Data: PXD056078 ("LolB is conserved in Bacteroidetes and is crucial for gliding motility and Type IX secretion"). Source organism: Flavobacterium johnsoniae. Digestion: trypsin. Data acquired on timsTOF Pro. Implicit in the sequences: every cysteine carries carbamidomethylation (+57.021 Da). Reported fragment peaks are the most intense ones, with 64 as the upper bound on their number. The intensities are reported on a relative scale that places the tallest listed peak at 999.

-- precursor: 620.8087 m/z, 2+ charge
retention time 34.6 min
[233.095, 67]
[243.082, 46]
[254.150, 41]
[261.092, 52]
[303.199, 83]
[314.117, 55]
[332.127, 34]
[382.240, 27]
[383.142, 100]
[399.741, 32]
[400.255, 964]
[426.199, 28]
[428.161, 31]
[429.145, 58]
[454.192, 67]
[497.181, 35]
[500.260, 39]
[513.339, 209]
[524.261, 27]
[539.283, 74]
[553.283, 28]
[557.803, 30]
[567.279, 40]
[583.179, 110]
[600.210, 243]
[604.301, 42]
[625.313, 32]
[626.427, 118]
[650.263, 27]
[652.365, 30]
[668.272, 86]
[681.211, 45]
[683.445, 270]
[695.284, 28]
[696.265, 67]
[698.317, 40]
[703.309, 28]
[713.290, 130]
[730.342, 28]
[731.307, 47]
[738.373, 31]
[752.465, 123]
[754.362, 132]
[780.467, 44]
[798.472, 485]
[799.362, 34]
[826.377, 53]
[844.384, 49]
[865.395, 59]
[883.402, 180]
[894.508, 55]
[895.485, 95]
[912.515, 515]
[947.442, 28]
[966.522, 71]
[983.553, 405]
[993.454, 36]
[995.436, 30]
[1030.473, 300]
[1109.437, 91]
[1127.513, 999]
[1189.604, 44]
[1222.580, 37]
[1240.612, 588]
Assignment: LPFEETETFK
Certainty: confident
Close rivals: none
Theoretical neutral mass: 1239.6023 Da
Error: +0.4 ppm
Intensity explained: 29%
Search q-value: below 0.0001
Observed mass: 1239.603 Da
Order taken from the database: T6-T8, F9-K10
Peak labels:
[233.095, 67] [?]
[243.082, 46] [?]
[254.150, 41] [?]
[261.092, 52] [?]
[303.199, 83] [?]
[314.117, 55] [?]
[332.127, 34] [?]
[382.240, 27] [?]
[383.142, 100] [?]
[399.741, 32] [?]
[400.255, 964] [?]
[426.199, 28] [?]
[428.161, 31] [?]
[429.145, 58] [?]
[454.192, 67] [?]
[497.181, 35] [?]
[500.260, 39] [?]
[513.339, 209] [?]
[524.261, 27] [?]
[539.283, 74] [?]
[553.283, 28] [?]
[557.803, 30] [?]
[567.279, 40] [?]
[583.179, 110] [?]
[600.210, 243] [?]
[604.301, 42] [?]
[625.313, 32] [y5]
[626.427, 118] [?]
[650.263, 27] [?]
[652.365, 30] [?]
[668.272, 86] [?]
[681.211, 45] [?]
[683.445, 270] [?]
[695.284, 28] [?]
[696.265, 67] [?]
[698.317, 40] [?]
[703.309, 28] [?]
[713.290, 130] [?]
[730.342, 28] [?]
[731.307, 47] [?]
[738.373, 31] [?]
[752.465, 123] [?]
[754.362, 132] [y6]
[780.467, 44] [?]
[798.472, 485] [?]
[799.362, 34] [?]
[826.377, 53] [?]
[844.384, 49] [?]
[865.395, 59] [y7-H2O]
[883.402, 180] [y7]
[894.508, 55] [?]
[895.485, 95] [?]
[912.515, 515] [?]
[947.442, 28] [b8]
[966.522, 71] [?]
[983.553, 405] [?]
[993.454, 36] [?]
[995.436, 30] [?]
[1030.473, 300] [y8]
[1109.437, 91] [?]
[1127.513, 999] [y9]
[1189.604, 44] [?]
[1222.580, 37] [?]
[1240.612, 588] [parent]